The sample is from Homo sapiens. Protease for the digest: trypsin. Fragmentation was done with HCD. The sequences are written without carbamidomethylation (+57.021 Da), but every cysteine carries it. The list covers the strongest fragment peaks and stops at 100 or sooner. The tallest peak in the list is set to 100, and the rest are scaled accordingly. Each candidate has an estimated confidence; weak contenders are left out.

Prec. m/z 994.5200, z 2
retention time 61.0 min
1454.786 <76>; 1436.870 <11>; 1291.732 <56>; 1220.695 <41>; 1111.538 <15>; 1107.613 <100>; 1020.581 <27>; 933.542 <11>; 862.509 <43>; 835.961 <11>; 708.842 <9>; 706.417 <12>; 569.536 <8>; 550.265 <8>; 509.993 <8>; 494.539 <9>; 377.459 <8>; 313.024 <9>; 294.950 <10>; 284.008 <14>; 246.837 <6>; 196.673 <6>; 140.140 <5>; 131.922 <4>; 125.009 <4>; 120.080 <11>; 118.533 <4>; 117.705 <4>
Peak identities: 120.08 (immonium F), 706.42 (y6), 862.51 (y8), 933.54 (y9), 1020.58 (y10), 1107.61 (y11), 1220.70 (y12), 1291.73 (y13), 1454.79 (y14)
Top hit: ESAFVYAISSAGVVFAITR 0.90
Modified residues: none
Molecular formula: C92H142N22O27
Mass error: -8.1 ppm
Matched intensity: 71%
Backbone bonds with an ion: 8 of 18
Species: Homo sapiens